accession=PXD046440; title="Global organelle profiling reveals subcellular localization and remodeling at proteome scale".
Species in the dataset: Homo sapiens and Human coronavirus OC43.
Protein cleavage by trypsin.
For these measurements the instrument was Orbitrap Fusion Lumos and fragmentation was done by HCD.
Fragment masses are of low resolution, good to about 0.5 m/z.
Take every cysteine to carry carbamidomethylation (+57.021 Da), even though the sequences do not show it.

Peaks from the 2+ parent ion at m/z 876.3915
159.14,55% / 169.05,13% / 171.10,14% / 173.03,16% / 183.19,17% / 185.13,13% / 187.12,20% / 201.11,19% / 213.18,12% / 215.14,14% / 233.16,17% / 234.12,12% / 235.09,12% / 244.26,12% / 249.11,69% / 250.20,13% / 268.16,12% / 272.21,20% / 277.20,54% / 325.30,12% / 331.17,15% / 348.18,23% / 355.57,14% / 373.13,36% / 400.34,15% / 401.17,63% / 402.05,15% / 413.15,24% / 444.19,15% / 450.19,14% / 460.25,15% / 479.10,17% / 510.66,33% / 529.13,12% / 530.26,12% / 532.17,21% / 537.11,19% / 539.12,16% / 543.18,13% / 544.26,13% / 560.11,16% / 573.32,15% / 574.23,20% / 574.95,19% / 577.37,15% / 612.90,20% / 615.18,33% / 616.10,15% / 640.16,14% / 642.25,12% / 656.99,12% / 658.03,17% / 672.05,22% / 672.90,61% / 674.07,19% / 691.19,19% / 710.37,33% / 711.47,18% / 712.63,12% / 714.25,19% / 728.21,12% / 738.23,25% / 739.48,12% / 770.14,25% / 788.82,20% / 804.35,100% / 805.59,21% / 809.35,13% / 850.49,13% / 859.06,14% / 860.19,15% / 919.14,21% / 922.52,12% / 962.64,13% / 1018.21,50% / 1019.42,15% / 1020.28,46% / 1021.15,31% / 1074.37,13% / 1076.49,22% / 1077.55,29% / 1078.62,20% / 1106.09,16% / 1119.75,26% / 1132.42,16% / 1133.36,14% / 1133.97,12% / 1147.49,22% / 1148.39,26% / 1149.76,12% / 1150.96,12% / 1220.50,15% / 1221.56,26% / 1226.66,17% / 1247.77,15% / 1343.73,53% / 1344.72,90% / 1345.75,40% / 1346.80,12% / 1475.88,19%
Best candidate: (+42.01)-GDWMTVTDPGLSSESK (99%)
PTMs: acetylation on the N-terminus | Formula: C74H114N18O29S | Matched intensity: 25% | Source protein: Afadin- and alpha-actinin-binding protein (SSX2IP, Q9Y2D8) | Protein positions: 2-17 | Taxon: Homo sapiens | Observed mass: 1750.768 Da | Residues whose order the peaks leave open: G1-D2, T5-V6, P9-L11, S13-K16
Annotation: y_8 (804.35), b_3 (401.17), immonium W (159.14), y_10 (1020.28), a_3 (373.13), y_10(2+) (510.66), b_5-18 (615.18), y_10 isotope (1021.15), b_4 (532.17), a_2 (187.12), y_5 (537.11), b_6-18 (714.25), b_3 isotope (402.05), y_12 (1220.50), y_9(2+) (460.25), b_5-18 isotope (616.10), y_4 (450.19), b_2 (215.14)